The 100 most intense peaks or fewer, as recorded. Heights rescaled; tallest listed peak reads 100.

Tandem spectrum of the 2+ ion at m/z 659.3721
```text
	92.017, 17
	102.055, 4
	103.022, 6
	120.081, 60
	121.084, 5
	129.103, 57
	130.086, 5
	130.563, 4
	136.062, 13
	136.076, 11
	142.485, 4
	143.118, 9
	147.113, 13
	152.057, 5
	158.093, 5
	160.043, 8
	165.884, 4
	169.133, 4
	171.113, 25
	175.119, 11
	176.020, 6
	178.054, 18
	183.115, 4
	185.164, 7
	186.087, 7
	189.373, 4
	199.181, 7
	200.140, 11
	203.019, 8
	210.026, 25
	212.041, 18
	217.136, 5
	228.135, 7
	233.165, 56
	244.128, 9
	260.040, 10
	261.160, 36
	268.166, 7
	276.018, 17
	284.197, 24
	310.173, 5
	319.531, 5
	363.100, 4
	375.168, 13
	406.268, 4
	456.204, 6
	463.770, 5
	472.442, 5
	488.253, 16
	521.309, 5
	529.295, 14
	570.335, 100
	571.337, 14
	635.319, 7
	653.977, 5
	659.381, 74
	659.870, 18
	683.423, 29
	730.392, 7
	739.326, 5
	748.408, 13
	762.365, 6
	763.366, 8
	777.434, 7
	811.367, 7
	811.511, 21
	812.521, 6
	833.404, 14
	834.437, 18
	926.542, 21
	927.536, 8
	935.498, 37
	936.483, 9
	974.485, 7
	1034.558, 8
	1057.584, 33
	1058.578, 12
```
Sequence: FIMDKIPAVQR
Chance of being right: 99%
Not ruled out: none
Modifications: none
Formula: C60H100N16O15S
Monoisotopic mass: 1316.7275 Da
Explained intensity: 48%
Cleavages seen: 6 of 10
Source protein: DEAD-box ATP-dependent RNA helicase CshA (cshA, Q99SH6)
Precursor neutral mass: 1316.730 Da
Residues the ladder does not order: F1-I2, P7-Q10
Labelled peaks: 175.119 [y1+] | 570.335 [y5+] | 683.423 [y6+] | 811.511 [y7+] | 926.542 [y8+] | 463.770 [y8++] | 1057.584 [y9+] | 529.295 [y9++] | 261.160 [b2+] | 635.319 [b5+] | 748.408 [b6+] | 158.093 [y1-NH3+] | 730.392 [b6-H2O+] | 233.165 [a2+] | 143.118 [internal-AV-CO] | 171.113 [internal-AV] | 200.140 [internal-VQ-CO] | 228.135 [internal-VQ] | 244.128 [internal-DK] | 268.166 [internal-PAV] | 375.168 [internal-MDK] | 488.253 [internal-IMDK] | 120.081 [Imm-F] | 121.084 [Imm-F isotope] | 571.337 [y5+ isotope] | 812.521 [y7+ isotope]

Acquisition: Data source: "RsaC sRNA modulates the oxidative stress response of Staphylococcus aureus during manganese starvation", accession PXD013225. Taxon: Staphylococcus aureus. The sample: material: cytoplasmic proteins; method: label-free nanoLC-MS/MS. Digestion: trypsin.